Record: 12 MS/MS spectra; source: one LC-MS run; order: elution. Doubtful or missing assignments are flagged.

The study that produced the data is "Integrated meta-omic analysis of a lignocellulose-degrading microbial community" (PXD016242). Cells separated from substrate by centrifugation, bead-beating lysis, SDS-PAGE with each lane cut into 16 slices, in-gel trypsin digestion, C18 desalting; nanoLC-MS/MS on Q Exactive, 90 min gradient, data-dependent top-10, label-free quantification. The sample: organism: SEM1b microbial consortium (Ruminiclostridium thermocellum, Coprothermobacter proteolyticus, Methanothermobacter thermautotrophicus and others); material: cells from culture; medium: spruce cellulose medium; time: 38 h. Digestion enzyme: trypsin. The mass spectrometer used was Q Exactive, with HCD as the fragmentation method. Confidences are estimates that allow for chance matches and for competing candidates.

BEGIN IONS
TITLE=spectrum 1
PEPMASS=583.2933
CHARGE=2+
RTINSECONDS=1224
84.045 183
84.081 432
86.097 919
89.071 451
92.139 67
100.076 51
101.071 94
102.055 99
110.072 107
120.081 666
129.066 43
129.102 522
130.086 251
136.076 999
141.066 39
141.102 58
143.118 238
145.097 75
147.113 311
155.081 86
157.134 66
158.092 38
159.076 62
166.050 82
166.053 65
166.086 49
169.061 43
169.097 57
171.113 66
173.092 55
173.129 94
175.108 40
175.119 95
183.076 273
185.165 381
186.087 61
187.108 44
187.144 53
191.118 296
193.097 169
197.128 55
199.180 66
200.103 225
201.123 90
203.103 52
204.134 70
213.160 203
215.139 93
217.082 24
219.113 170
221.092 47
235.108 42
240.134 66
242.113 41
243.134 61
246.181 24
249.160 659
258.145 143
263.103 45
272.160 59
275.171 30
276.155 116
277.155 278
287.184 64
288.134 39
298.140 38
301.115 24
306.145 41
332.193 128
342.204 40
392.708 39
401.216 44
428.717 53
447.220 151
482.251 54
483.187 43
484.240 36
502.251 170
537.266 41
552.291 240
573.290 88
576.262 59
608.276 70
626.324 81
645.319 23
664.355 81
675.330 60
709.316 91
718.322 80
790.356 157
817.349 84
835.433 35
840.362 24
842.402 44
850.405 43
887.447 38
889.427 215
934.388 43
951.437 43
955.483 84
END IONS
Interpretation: YLVDVEN(deam)GQK
How sure: confident
Lower-ranked matches: n/a
Theoretical neutral mass: 1164.5663 Da | Error: +5.0 ppm | Matched intensity: 44% | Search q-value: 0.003
Fragment annotation: 84.045 (imm(E-H2O)) | 84.081 (imm(K-NH3)) | 86.097 (imm(L/I)) | 101.071 (imm(Q)) | 102.055 (imm(E)) | 129.102 (y1-H2O) | 130.086 (y1-NH3) | 136.076 (imm(Y)) | 147.113 (y1) | 249.160 (a2) | 258.145 (y2-NH3) | 275.171 (y2) | 277.155 (b2) | 301.115 (int N(deam)GQ) | 332.193 (y3) | 447.220 (y4) | 576.262 (y5) | 675.330 (y6) | 790.356 (y7) | 889.427 (y8)

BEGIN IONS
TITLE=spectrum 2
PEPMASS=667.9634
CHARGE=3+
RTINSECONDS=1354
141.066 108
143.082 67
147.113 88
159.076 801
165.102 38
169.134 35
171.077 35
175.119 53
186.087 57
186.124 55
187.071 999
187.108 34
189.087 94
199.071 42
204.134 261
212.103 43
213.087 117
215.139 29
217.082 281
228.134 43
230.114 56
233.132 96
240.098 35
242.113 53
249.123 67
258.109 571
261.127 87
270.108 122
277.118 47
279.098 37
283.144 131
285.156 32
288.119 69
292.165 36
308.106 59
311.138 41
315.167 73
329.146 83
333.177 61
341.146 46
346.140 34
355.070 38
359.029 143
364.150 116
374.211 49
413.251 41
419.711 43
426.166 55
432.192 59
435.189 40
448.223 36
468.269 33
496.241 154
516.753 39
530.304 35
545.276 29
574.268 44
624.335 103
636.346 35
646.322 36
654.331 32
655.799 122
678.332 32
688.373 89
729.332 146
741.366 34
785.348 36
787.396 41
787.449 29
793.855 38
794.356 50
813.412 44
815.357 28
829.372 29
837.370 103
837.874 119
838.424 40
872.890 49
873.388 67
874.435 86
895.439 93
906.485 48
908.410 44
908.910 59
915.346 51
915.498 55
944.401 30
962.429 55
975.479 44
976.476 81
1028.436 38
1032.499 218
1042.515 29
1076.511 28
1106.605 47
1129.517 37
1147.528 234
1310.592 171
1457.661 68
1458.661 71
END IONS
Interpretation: DAAASEFYDGTSYKYEGK
How sure: confident
Lower-ranked matches: n/a
Theoretical neutral mass: 2000.8640 Da | Error: +2.2 ppm | Matched intensity: 72% | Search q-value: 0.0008 | Specificity: one end was not made by the enzyme
Fragment annotation: 143.082 (int AA) | 147.113 (y1) | 159.076 (a2) | 171.077 (int TS-H2O) | 186.124 (y2-H2O) | 187.071 (b2) | 187.108 (y2-NH3) | 189.087 (int TS) | 199.071 (int SE-H2O) | 204.134 (y2) | 217.082 (int SE) | 230.114 (a3) | 240.098 (b3-H2O) | 249.123 (int EF-CO) | 258.109 (b3) | 270.108 (int ASE-H2O) | 277.118 (int EF) | 279.098 (int YD) | 288.119 (int ASE) | 292.165 (int YK) | 311.138 (b4-H2O) | 315.167 (y3-H2O) | 329.146 (b4) | 333.177 (y3) | 346.140 (int SEF-H2O) | 364.150 (int SEF) | 426.166 (int FYD) | 435.189 (int ASEF) | 496.241 (y4) | 516.753 (y9++) | 574.268 (y10++) | 624.335 (y5) | 655.799 (y11++) | 729.332 (y12++) | 785.348 (y13-NH3++) | 787.396 (y6) | 793.855 (y13++) | 794.356 (y13++ M+1) | 837.370 (y14++) | 837.874 (y14++ M+1) | 872.890 (y15++) | 873.388 (y15++ M+1) | 874.435 (y7) | 908.410 (y16++) | 908.910 (y16++ M+1) | 975.479 (y8) | 1032.499 (y9) | 1129.517 (y10-H2O) | 1147.528 (y10) | 1310.592 (y11) | 1457.661 (y12) | 1458.661 (y12 M+1)

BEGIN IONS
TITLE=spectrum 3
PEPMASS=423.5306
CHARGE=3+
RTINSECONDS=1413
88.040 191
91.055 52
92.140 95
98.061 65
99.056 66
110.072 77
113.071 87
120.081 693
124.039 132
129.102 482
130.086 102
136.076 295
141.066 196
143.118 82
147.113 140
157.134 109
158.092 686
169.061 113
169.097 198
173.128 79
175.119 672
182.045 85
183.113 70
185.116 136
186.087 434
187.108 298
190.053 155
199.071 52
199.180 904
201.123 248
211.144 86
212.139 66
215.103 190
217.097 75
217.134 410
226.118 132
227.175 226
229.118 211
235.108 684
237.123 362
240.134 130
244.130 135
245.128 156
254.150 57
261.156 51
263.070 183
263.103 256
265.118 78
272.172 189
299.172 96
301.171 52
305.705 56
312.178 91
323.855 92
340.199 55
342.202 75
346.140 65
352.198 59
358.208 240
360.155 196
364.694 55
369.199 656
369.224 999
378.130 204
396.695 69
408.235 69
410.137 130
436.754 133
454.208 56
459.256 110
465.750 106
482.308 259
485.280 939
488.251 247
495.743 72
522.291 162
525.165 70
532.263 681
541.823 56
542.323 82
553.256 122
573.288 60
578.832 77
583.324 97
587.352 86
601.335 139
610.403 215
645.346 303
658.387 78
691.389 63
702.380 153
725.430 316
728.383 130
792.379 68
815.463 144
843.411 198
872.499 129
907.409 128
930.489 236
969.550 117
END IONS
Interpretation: VDFDM(ox)LYGHR
How sure: confident
Lower-ranked matches: n/a
Theoretical neutral mass: 1267.5656 Da | Error: +3.5 ppm | Matched intensity: 30% | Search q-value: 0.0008 | Specificity: one end was not made by the enzyme
Fragment annotation: 88.040 (imm(D)) | 110.072 (imm(H)) | 120.081 (imm(F)) | 136.076 (imm(Y)) | 158.092 (y1-NH3) | 175.119 (y1) | 187.108 (a2) | 215.103 (b2) | 312.178 (y2) | 364.694 (y6-CH4SO++) | 369.199 (y3) | 378.130 (int DFD) | 396.695 (y6++) | 410.137 (int FDM(ox)) | 454.208 (y7++) | 525.165 (int DFDM(ox)) | 532.263 (y4) | 645.346 (y5) | 728.383 (y6-CH4SO) | 792.379 (y6) | 843.411 (y7-CH4SO) | 907.409 (y7)

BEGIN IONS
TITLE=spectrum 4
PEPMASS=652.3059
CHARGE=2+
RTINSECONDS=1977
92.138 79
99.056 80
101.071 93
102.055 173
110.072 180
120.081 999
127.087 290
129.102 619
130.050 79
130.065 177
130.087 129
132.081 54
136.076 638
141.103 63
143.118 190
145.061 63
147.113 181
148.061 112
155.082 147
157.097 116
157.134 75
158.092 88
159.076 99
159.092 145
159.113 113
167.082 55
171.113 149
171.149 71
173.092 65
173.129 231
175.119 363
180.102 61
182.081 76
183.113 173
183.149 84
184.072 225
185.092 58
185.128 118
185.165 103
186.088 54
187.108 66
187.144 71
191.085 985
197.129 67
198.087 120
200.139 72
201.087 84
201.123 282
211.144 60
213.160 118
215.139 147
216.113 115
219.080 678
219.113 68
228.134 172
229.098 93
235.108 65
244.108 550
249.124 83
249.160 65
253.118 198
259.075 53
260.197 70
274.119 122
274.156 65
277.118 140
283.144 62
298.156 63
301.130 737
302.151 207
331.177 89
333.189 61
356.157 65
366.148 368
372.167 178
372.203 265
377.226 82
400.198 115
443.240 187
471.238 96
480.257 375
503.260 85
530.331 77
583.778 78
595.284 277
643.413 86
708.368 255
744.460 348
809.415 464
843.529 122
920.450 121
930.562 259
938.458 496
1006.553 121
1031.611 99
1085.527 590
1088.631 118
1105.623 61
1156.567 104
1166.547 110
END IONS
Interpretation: M(ox)AFETLDFSAR
How sure: confident
Lower-ranked matches: n/a
Theoretical neutral mass: 1302.5914 Da | Error: +4.5 ppm | Matched intensity: 37% | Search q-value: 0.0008 | Specificity: one end was not made by the enzyme
Fragment annotation: 102.055 (imm(E)) | 120.081 (imm(F)) | 155.082 (b2-CH4SO) | 158.092 (y1-NH3) | 175.119 (y1) | 191.085 (a2) | 219.080 (b2) | 302.151 (b3-CH4SO) | 333.189 (y3) | 366.148 (b3) | 480.257 (y4) | 595.284 (y5) | 708.368 (y6) | 809.415 (y7) | 920.450 (y8-H2O) | 938.458 (y8) | 1085.527 (y9) | 1156.567 (y10)

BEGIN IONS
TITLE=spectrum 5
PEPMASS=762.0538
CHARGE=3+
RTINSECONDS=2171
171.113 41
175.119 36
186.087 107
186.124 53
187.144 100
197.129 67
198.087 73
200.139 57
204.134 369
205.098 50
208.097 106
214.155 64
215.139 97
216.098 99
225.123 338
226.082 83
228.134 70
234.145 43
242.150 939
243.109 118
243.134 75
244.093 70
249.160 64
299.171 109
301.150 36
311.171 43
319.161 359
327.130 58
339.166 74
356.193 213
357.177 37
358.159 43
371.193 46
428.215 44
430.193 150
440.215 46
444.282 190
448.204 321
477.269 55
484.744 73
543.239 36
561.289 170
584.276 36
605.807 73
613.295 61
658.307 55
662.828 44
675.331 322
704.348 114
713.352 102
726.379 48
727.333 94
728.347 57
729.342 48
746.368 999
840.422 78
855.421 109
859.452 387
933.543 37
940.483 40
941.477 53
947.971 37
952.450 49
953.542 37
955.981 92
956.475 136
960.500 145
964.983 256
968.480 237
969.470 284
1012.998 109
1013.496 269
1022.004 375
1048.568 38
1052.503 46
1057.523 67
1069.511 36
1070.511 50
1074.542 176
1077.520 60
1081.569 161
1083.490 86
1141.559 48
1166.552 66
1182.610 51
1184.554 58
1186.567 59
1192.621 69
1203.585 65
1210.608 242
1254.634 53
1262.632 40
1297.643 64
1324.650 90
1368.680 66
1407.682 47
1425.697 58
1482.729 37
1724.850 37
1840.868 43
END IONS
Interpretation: LQNPTREELENTIANIEN(deam)GK
How sure: confident
Lower-ranked matches: n/a
Theoretical neutral mass: 2283.1343 Da | Error: +2.3 ppm | Matched intensity: 79% | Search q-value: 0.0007
Fragment annotation: 186.087 (int AN) | 186.124 (y2-H2O) | 187.144 (int TI-CO) | 197.129 (int TI-H2O) | 198.087 (int NT-H2O) | 200.139 (int NI-CO) | 204.134 (y2) | 214.155 (a2) | 215.139 (int TI) | 216.098 (int NT) | 225.123 (b2-NH3) | 226.082 (int EN-H2O) | 228.134 (int NI) | 242.150 (b2) | 243.109 (int QN) | 243.134 (int EL) | 244.093 (int EN) | 299.171 (int IAN) | 301.150 (y3-H2O) | 319.161 (y3) | 339.166 (b3-NH3) | 356.193 (b3) | 357.177 (int LEN) | 358.159 (int IEN(deam)) | 428.215 (int ANIE) | 430.193 (y4-H2O) | 448.204 (y4) | 484.744 (b8++) | 561.289 (y5) | 605.807 (b10++) | 613.295 (int PTREE) | 658.307 (y6-NH3) | 662.828 (b11++) | 675.331 (y6) | 704.348 (b12-H2O++) | 713.352 (b12++) | 726.379 (int PTREEL) | 729.342 (y7-NH3) | 746.368 (y7) | 859.452 (y8) | 940.483 (a8) | 955.981 (y17-H2O++) | 956.475 (y17-NH3++) | 960.500 (y9) | 964.983 (y17++) | 968.480 (b8) | 1012.998 (y18-H2O++) | 1013.496 (y18-NH3++) | 1022.004 (y18++) | 1057.523 (y10-NH3) | 1074.542 (y10) | 1077.520 (y19-NH3++) | 1081.569 (b9) | 1182.610 (a10) | 1186.567 (y11-NH3) | 1203.585 (y11) | 1210.608 (b10) | 1324.650 (b11) | 1407.682 (b12-H2O) | 1425.697 (b12)

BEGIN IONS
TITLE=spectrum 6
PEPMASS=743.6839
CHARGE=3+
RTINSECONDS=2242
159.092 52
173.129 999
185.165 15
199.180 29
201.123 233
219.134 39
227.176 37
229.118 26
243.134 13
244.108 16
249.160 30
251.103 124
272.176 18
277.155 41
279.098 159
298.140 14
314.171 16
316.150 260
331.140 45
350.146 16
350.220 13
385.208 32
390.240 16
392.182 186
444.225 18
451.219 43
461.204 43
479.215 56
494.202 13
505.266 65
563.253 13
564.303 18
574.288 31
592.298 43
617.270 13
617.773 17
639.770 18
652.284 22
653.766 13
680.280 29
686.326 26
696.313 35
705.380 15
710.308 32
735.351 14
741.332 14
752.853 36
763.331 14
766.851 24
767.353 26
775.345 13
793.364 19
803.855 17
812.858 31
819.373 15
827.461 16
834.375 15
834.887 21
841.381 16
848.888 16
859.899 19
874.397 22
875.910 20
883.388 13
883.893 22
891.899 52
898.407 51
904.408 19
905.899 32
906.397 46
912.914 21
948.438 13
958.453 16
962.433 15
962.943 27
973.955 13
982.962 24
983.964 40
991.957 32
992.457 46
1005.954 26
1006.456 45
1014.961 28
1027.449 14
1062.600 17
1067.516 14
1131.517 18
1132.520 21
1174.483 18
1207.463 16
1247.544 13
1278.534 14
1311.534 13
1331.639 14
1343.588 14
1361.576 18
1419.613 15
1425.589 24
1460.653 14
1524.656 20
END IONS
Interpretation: SIDYLIVNHM(ox)EPDHSGWIS
How sure: confident
Lower-ranked matches: n/a
Theoretical neutral mass: 2228.0208 Da | Error: +4.1 ppm | Matched intensity: 74% | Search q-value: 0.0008 | Specificity: one end was not made by the enzyme
Fragment annotation: 159.092 (imm(W)) | 173.129 (a2) | 199.180 (int LI-CO) | 201.123 (b2) | 219.134 (y2) | 227.176 (int LI) | 229.118 (int ID) | 244.108 (int GW) | 249.160 (int YL-CO) | 251.103 (int DY-CO) | 277.155 (int YL) | 279.098 (int DY) | 298.140 (b3-H2O) | 316.150 (b3) | 331.140 (int SGW) | 350.146 (int PDH) | 390.240 (int YLI) | 392.182 (int IDY) | 444.225 (y4-H2O) | 451.219 (a4) | 461.204 (b4-H2O) | 479.215 (b4) | 494.202 (int PDHSG) | 505.266 (int IDYL) | 564.303 (a5) | 574.288 (b5-H2O) | 592.298 (b5) | 680.280 (int PDHSGW) | 686.326 (y6) | 705.380 (b6) | 819.373 (y14++) | 875.910 (y15++) | 898.407 (y8) | 904.408 (b16-NH3++) | 912.914 (b16++) | 948.438 (y16-H2O++) | 982.962 (y17-CH4SO++) | 1005.954 (b17++) | 1006.456 (y17-NH3++) | 1014.961 (y17++) | 1027.449 (y9) | 1174.483 (y10) | 1247.544 (y11-CH4SO) | 1311.534 (y11) | 1331.639 (b11) | 1425.589 (y12) | 1460.653 (y13-CH4SO) | 1524.656 (y13)

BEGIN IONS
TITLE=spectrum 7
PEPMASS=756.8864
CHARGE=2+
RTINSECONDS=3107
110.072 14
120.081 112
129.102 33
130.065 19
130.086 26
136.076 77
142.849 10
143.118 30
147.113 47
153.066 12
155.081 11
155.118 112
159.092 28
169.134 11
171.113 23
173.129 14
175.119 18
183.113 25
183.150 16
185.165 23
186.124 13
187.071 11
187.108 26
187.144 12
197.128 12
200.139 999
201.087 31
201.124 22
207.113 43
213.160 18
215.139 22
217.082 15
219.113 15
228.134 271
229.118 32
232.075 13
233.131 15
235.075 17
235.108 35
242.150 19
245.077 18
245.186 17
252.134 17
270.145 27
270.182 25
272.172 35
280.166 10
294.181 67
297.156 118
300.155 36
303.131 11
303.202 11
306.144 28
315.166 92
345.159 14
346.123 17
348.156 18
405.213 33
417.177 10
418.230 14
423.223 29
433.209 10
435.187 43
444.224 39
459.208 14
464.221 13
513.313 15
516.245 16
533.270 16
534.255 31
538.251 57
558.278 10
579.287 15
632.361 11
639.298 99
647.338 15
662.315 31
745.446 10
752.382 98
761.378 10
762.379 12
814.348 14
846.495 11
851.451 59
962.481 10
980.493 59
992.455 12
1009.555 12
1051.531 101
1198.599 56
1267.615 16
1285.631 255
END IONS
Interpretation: (cam)-AVSFAEVLTDEFK
How sure: likely
Lower-ranked matches: n/a
Fragment annotation: 120.081 (imm(F)) | 129.102 (y1-H2O) | 130.086 (y1-NH3) | 147.113 (y1) | 185.165 (int VL-CO) | 187.108 (int VS) | 187.144 (int LT-CO) | 197.128 (int LT-H2O) | 200.139 (a2) | 201.087 (int AE) | 201.124 (int EV-CO) | 207.113 (int SF-CO) | 213.160 (int VL) | 215.139 (int LT) | 217.082 (int TD) | 219.113 (int FA) | 228.134 (b2) | 229.118 (int EV) | 235.108 (int SF) | 245.077 (int DE) | 294.181 (y2) | 297.156 (b3-H2O) | 300.155 (int AEV) | 306.144 (int SFA) | 315.166 (b3) | 346.123 (int TDE) | 348.156 (int FAE) | 405.213 (y3-H2O) | 423.223 (y3) | 435.187 (int SFAE) | 444.224 (b4-H2O) | 459.208 (int LTDE) | 533.270 (b5) | 538.251 (y4) | 639.298 (y5) | 662.315 (b6) | 752.382 (y6) | 761.378 (b7) | 851.451 (y7) | 962.481 (y8-H2O) | 980.493 (y8) | 1051.531 (y9) | 1198.599 (y10) | 1267.615 (y11-H2O) | 1285.631 (y11)

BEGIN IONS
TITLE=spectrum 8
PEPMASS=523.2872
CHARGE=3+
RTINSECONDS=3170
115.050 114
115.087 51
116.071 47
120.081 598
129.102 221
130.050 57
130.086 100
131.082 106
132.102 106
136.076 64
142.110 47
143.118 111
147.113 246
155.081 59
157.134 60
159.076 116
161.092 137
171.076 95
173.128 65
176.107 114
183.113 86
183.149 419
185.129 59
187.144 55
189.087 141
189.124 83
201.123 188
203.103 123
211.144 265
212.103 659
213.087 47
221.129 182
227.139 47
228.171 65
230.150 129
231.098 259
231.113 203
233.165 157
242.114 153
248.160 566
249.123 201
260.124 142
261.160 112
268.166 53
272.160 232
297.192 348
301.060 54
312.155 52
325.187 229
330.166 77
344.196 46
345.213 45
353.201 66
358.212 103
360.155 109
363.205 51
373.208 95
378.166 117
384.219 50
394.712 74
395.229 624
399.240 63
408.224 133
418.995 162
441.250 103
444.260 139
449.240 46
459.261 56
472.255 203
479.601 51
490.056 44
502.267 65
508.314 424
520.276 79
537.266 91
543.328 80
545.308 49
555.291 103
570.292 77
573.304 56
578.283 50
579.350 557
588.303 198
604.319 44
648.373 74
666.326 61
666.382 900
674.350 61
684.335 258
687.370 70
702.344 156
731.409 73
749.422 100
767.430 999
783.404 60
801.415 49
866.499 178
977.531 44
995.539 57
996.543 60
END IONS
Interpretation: GGPLFTEVTSALFTK
How sure: confident
Lower-ranked matches: n/a
Theoretical neutral mass: 1566.8294 Da | Error: +6.6 ppm | Matched intensity: 85% | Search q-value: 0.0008 | Specificity: one end was not made by the enzyme
Fragment annotation: 115.050 (b2) | 116.071 (y2-NH3++) | 120.081 (imm(F)) | 129.102 (y1-H2O) | 130.086 (y1-NH3) | 131.082 (int SA-CO) | 147.113 (y1) | 155.081 (int GP) | 157.134 (int AL-CO) | 159.076 (int SA) | 161.092 (int TS-CO) | 171.076 (int TS-H2O) | 173.128 (int VT-CO) | 183.113 (int VT-H2O) | 183.149 (int PL-CO) | 185.129 (int AL) | 189.087 (int TS) | 201.123 (int VT) | 203.103 (int TE-CO) | 211.144 (int PL) | 212.103 (b3) | 213.087 (int TE-H2O) | 221.129 (int FT-CO) | 230.150 (y2-H2O) | 231.098 (int TE) | 231.113 (int FT-H2O) | 233.165 (int LF-CO) | 242.114 (int TSA-H2O) | 248.160 (y2) | 249.123 (int FT) | 260.124 (int TSA) | 261.160 (int LF) | 268.166 (int GPL) | 272.160 (int SAL) | 297.192 (a4) | 312.155 (int TEV-H2O) | 325.187 (b4) | 330.166 (int TEV) | 358.212 (int PLF) | 360.155 (int FTE-H2O) | 373.208 (int TSAL) | 378.166 (int FTE) | 384.219 (y7++) | 395.229 (y3) | 444.260 (a5) | 459.261 (int PLFT) | 472.255 (b5) | 508.314 (y4) | 545.308 (a6) | 555.291 (b6-H2O) | 573.304 (b6) | 579.350 (y5) | 588.303 (int PLFTE) | 648.373 (y6-H2O) | 666.382 (y6) | 674.350 (a7) | 684.335 (b7-H2O) | 687.370 (int PLFTEV) | 702.344 (b7) | 749.422 (y7-H2O) | 767.430 (y7) | 783.404 (b8-H2O) | 801.415 (b8) | 866.499 (y8) | 977.531 (y9-H2O) | 995.539 (y9) | 996.543 (y9 M+1)

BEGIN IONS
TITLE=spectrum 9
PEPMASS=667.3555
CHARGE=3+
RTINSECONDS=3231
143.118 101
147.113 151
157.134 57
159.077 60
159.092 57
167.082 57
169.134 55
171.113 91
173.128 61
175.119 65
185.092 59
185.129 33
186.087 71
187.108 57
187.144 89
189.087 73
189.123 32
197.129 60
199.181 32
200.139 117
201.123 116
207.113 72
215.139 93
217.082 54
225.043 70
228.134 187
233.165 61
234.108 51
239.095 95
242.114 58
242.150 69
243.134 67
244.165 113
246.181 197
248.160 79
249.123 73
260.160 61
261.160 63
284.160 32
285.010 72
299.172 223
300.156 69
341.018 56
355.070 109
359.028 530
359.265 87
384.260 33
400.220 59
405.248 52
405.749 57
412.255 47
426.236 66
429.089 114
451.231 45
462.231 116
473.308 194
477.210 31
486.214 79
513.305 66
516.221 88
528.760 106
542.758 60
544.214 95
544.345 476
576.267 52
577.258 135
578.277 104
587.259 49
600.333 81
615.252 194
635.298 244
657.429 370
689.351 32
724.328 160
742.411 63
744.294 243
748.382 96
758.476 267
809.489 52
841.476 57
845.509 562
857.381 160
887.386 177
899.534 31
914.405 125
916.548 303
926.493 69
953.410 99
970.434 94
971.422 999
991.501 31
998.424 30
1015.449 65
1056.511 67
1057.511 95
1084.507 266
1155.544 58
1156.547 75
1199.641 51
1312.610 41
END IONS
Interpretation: DSFGHAQ(deam)LGGLASTLANIVK
How sure: confident
Lower-ranked matches: n/a
Theoretical neutral mass: 1999.0375 Da | Error: +3.6 ppm | Matched intensity: 61% | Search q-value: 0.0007
Fragment annotation: 143.118 (int LG-CO) | 147.113 (y1) | 157.134 (int LA-CO) | 159.077 (int AS) | 171.113 (int LG) | 185.129 (int LA) | 186.087 (int AN) | 187.144 (int TL-CO) | 189.087 (int ST) | 197.129 (int TL-H2O) | 200.139 (int NI-CO) | 215.139 (int TL) | 228.134 (int NI) | 242.150 (int GLA) | 243.134 (int Q(deam)L) | 246.181 (y2) | 299.172 (int LAN) | 300.156 (int Q(deam)LG) | 359.265 (y3) | 400.220 (int TLAN) | 412.255 (int LANI) | 451.231 (int HAQ(deam)L) | 473.308 (y4) | 477.210 (b10-H2O++) | 486.214 (b10++) | 516.221 (a5) | 542.758 (b11++) | 544.214 (b5) | 544.345 (y5) | 578.277 (b12++) | 587.259 (a6) | 615.252 (b6) | 657.429 (y6) | 744.294 (b7) | 758.476 (y7) | 845.509 (y8) | 857.381 (b8) | 914.405 (b9) | 916.548 (y9) | 953.410 (b10-H2O) | 971.422 (b10) | 1056.511 (a11) | 1084.507 (b11) | 1155.544 (b12) | 1156.547 (b12 M+1)

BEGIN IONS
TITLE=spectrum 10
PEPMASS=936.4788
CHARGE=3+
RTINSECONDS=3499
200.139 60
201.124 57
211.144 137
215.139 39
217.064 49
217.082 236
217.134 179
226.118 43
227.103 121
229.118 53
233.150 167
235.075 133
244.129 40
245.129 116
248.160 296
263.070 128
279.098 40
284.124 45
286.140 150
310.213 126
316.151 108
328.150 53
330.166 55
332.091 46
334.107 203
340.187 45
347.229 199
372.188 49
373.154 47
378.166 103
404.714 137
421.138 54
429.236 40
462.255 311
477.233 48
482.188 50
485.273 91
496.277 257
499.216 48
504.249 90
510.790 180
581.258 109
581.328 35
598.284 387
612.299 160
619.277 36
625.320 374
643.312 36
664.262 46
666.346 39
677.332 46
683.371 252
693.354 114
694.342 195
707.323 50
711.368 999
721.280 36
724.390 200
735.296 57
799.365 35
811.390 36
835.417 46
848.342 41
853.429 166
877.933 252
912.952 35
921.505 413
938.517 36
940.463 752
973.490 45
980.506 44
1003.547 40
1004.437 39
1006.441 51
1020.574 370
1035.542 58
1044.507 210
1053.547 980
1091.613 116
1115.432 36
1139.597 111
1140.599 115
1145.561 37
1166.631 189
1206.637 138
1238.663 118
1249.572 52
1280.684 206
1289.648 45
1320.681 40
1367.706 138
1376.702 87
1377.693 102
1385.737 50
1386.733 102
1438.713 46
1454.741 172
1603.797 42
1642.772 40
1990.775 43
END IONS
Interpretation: not identified

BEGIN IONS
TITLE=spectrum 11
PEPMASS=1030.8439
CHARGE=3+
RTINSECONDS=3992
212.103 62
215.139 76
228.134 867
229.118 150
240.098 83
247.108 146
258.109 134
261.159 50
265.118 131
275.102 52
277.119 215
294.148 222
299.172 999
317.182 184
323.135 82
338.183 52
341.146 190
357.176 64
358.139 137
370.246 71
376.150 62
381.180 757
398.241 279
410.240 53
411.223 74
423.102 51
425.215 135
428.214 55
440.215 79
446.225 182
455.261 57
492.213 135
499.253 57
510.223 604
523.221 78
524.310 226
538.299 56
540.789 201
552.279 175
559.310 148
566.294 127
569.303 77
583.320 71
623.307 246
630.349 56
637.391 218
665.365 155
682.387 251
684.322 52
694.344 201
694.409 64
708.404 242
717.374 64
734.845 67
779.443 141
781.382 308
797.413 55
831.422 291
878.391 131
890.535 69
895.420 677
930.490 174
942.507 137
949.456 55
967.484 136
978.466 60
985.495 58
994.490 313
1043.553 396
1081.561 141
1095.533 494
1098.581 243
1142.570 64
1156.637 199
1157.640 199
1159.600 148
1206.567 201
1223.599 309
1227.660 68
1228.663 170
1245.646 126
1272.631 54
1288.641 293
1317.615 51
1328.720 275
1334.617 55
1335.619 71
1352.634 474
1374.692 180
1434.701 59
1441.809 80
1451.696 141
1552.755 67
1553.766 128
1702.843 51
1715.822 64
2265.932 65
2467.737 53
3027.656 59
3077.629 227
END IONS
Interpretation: VQAVGNIDSTLFEYTVEQTVNSALESM(ox)K with an M+1 precursor
How sure: confident
Lower-ranked matches: n/a
Theoretical neutral mass: 3088.4911 Da | Matched intensity: 70% | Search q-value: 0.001
Fragment annotation: 215.139 (int TL) | 228.134 (b2) | 229.118 (int ID) | 240.098 (int EQ-H2O) | 247.108 (int YT-H2O) | 258.109 (int EQ) | 261.159 (int LF) | 265.118 (int YT) | 277.119 (y2-NH3) | 294.148 (y2) | 299.172 (b3) | 317.182 (y3-CH4SO) | 357.176 (int VEQ) | 370.246 (a4) | 381.180 (y3) | 398.241 (b4) | 446.225 (y4-CH4SO) | 455.261 (b5) | 492.213 (y4-H2O) | 510.223 (y4) | 552.279 (b6-NH3) | 559.310 (y5-CH4SO) | 569.303 (b6) | 623.307 (y5) | 630.349 (y6-CH4SO) | 665.365 (b7-NH3) | 682.387 (b7) | 694.344 (y6) | 717.374 (y7-CH4SO) | 781.382 (y7) | 797.413 (b8) | 831.422 (y8-CH4SO) | 878.391 (y8-NH3) | 895.420 (y8) | 930.490 (y9-CH4SO) | 967.484 (b10-H2O) | 985.495 (b10) | 994.490 (y9) | 1081.561 (b11-NH3) | 1095.533 (y10) | 1098.581 (b11) | 1159.600 (y11-CH4SO) | 1206.567 (y11-NH3) | 1223.599 (y11) | 1245.646 (b12) | 1288.641 (y12-CH4SO) | 1334.617 (y12-H2O) | 1335.619 (y12-NH3) | 1352.634 (y12) | 1374.692 (b13) | 1451.696 (y13) | 1552.755 (y14) | 1553.766 (y14 M+1) | 1715.822 (y15)

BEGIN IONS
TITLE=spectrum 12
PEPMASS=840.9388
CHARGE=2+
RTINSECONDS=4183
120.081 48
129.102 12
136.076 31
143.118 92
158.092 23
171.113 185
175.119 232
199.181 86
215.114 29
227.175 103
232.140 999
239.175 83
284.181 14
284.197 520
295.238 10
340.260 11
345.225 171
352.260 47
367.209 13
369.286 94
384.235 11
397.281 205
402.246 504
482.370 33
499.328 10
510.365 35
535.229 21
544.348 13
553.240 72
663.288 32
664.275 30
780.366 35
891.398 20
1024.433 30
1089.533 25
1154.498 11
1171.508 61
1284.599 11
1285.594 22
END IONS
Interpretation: GILLIFDEVQC(triox)GLGR
How sure: probable
Lower-ranked matches: n/a
Theoretical neutral mass: 1679.8553 Da | Error: +4.6 ppm | Matched intensity: 91% | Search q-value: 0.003
Fragment annotation: 120.081 (imm(F)) | 143.118 (a2) | 158.092 (y1-NH3) | 171.113 (b2) | 175.119 (y1) | 199.181 (int IL-CO) | 215.114 (y2-NH3) | 227.175 (int IL) | 232.140 (y2) | 284.197 (b3) | 340.260 (int ILL) | 345.225 (y3) | 369.286 (a4) | 384.235 (y4-H2O) | 397.281 (b4) | 402.246 (y4) | 482.370 (a5) | 510.365 (b5) | 553.240 (y5) | 664.275 (y6-NH3) | 780.366 (y7) | 891.398 (y8-H2O) | 1024.433 (y9) | 1171.508 (y10) | 1284.599 (y11)